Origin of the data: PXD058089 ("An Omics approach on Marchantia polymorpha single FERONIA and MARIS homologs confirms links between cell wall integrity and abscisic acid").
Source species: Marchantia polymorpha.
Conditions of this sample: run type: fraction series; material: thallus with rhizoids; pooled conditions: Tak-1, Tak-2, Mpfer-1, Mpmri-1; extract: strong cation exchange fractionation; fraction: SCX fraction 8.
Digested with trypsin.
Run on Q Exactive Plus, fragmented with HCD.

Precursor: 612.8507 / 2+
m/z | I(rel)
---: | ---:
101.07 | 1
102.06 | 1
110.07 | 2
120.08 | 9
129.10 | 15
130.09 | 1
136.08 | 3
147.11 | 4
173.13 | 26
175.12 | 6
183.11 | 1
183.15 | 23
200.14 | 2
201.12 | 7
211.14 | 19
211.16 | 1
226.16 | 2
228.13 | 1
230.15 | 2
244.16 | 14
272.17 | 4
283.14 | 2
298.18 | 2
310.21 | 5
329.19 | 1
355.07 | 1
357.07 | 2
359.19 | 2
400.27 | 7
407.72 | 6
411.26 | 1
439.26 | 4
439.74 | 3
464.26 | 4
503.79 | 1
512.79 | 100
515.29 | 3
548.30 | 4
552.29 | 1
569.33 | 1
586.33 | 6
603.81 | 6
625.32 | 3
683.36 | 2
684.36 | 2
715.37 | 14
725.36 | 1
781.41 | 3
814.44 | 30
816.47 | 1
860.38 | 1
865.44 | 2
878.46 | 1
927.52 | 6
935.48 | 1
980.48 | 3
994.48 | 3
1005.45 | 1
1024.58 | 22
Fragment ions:
  175.12 y1 +R
  272.17 y2 +P
  400.27 y3 +K
  515.29 y4 +D
  586.33 y5 +A
  715.37 y6 +E
  814.44 y7 +V
  407.72 y7++
  927.52 y8 +I
  464.26 y8++
  1024.58 y9 +P
  512.79 y9++
  569.33 y10++ +I
  201.12 b2 +SI
  298.18 b3 +P
  411.26 b4 +I
  503.79 y9-H2O++
  183.11 b2-H2O
  173.13 a2
  183.15 internal IP-CO
  211.14 internal IP
  226.16 internal KP
  310.21 internal PIV
  439.26 internal PIVE
  625.32 internal PIVEAD
  102.06 imm(E)
Best match: SIPIVEADKPR - near certain, 99%
PTMs: none; Molecular formula: C54H93N15O17; Explained intensity: 75%; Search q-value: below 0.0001; From protein: CBS domain-containing protein (AXG93_59s1100, A0A176W4Y9); Location: 243-253; Observed mass: 1223.687 Da